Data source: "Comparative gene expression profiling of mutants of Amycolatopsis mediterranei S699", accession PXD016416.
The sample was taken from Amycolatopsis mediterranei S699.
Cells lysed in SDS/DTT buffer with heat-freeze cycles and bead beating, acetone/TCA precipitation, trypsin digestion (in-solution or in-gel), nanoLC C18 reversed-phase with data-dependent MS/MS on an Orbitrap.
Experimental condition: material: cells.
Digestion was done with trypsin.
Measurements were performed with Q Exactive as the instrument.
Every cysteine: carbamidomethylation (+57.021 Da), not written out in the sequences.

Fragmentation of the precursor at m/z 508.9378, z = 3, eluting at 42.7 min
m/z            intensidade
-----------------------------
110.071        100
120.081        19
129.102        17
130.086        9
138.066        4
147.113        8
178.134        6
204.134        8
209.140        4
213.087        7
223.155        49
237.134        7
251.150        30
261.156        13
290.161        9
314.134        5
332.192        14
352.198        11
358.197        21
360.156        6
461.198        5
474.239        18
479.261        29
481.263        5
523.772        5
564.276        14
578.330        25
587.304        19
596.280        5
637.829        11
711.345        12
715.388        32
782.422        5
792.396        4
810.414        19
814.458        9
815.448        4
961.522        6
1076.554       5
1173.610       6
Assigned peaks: y1+ +K at 147.11 | y2+ +G at 204.13 | y3+ +G at 261.16 | y4+ +A at 332.19 | y5+ +F at 479.26 | y6+ +V at 578.33 | y7+ +H at 715.39 | y7++ at 358.20 | y8+ +V at 814.46 | y9+ +F at 961.52 | y9++ at 481.26 | y10+ +D at 1076.55 | y11+ +P at 1173.61 | y11++ at 587.30 | y12++ +T at 637.83 | b2+ +HI at 251.15 | b3+ +T at 352.20 | b5+ +PD at 564.28 | b6+ +F at 711.35 | b7+ +V at 810.41 | b8++ +H at 474.24 | b9++ +V at 523.77 | y1-H2O+ at 129.10 | y1-NH3+ at 130.09 | b7-H2O+ at 792.40 | a2+ at 223.16 | a7+ at 782.42 | internal VH-CO at 209.14 | internal PD at 213.09 | internal VH at 237.13 | internal TPD at 314.13 | internal PDF at 360.16 | internal PDFVH at 596.28 | imm(H) at 110.07 | imm(F) at 120.08
Possible identities: {"HITPDFVHVFAGGK": 0.99}
Formula: C72H105N19O18
Calculated mass: 1523.7885 Da
Precursor mass error: +2.0 ppm
Matched intensity: 95%
Backbone bonds with an ion: 12 of 13
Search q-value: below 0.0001